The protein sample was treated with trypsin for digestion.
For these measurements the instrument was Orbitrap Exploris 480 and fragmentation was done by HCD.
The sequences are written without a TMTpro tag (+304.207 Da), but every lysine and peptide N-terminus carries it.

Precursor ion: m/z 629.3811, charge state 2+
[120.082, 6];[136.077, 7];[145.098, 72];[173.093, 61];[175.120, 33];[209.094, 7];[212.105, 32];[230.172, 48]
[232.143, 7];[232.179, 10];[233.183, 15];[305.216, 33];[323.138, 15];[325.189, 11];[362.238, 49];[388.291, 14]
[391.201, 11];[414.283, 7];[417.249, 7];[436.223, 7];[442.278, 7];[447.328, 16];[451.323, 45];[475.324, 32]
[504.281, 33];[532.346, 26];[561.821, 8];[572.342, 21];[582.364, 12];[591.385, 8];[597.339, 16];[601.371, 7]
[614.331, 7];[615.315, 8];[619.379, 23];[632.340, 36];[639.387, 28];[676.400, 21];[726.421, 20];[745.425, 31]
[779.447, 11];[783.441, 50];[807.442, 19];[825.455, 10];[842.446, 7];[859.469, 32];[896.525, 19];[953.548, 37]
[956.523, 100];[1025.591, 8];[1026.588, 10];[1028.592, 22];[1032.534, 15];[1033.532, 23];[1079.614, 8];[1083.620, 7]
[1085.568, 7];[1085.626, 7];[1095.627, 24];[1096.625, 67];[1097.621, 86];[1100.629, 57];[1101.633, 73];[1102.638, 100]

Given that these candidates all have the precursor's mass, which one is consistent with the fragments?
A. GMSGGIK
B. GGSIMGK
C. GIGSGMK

C, GIGSGMK. Matched b and y fragment ions: 4 for A, 6 for B and 12 for C.

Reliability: 99%
Peak annotations: y5 (783.441), b1 (362.238), y1 (451.323), whole tag (305.216), b2 (475.324), y3 (639.387), b3 (532.346), b4 (619.379), b5 (676.400), y4 (726.421), y6 (896.525), b6 (807.442), a2 (447.328), y2 (582.364), a6 (779.447), a4 (591.385), b4-H2O (601.371)